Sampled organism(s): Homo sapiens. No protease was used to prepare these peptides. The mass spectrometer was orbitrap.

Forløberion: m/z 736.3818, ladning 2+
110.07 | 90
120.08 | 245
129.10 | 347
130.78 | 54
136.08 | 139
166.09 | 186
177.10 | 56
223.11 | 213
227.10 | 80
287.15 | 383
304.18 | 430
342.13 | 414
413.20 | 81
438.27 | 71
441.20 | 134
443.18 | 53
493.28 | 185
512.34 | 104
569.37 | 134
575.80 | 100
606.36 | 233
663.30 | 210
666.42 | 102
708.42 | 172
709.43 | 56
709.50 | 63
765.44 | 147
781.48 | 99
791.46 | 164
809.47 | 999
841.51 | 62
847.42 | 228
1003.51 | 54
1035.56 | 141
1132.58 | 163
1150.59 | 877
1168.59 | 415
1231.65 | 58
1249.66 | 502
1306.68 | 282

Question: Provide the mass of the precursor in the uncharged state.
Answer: Subtract 1.00728 from the m/z and multiply the result by 2: 1470.749 Da.

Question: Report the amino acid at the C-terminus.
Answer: Phenylalanine, F.

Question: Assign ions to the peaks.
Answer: 166.09 [y1], 223.11 [y2], 663.30 [y6], 1168.59 [y11], 304.18 [b2], 708.42 [b6], 809.47 [b7], 1035.56 [b9], 1150.59 [b10], 575.80 [b10 2+], 1249.66 [b11], 1306.68 [b12], 287.15 [b2-NH3], 791.46 [b7-H2O], 1132.58 [b10-H2O], 1231.65 [b11-H2O], 227.10 [PE internal], 342.13 [PED internal], 441.20 [PEDV internal], 443.18 [TPED internal], 120.08 [immonium F]

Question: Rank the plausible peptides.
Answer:
* FRPPPLTPEDVGF, 99%

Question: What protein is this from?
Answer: Histone-lysine N-methyltransferase 2A (KMT2A, Q03164), residues 651 to 663.